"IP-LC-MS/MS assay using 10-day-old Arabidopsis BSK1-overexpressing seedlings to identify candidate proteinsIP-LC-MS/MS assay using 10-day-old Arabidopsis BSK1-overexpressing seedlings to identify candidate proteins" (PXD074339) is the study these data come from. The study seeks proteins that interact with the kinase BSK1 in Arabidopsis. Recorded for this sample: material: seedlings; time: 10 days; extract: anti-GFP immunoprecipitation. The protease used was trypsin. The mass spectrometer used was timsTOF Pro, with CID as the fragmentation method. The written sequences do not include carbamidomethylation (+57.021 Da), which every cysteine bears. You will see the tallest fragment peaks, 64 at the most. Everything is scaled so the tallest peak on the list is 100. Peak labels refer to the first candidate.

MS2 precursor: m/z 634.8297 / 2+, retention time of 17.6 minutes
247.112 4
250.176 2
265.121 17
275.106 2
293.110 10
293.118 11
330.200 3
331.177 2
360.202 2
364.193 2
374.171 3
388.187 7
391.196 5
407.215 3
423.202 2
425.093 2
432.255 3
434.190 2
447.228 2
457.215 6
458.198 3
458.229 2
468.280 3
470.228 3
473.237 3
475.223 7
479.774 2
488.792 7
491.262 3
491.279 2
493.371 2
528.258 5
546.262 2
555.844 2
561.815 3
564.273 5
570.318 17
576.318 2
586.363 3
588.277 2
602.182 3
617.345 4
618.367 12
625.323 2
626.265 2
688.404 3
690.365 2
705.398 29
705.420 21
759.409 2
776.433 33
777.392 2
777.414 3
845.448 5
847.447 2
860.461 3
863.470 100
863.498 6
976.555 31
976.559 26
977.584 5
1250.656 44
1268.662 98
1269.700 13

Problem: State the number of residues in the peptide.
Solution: 11 amino acid residues.

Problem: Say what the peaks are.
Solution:
391.20: y3+ +ESR
618.37: y5+ +KV
705.40: y6+ +S
776.43: y7+ +A
863.47: y8+ +S
976.56: y9+ +I
570.32: y10++ +Y
293.11: b2+ +EY
564.27: b5+ +ISA
374.17: y3-NH3+
473.24: y4-NH3+
759.41: y7-NH3+
845.45: y8-H2O+
479.77: y9-H2O++
275.11: b2-H2O+
388.19: b3-H2O+
475.22: b4-H2O+
546.26: b5-H2O+
860.46: b8-H2O+
265.12: a2+
1268.66: parent+
364.19: int. YIS

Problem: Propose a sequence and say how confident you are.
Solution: EYISASKVESR
Certainty: confident

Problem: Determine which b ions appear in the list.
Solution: b2 and b5.

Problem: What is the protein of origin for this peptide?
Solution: Exocyst complex component SEC6 (SEC6, Q94AI6), residues 644 to 654 (shared; other genes: 1).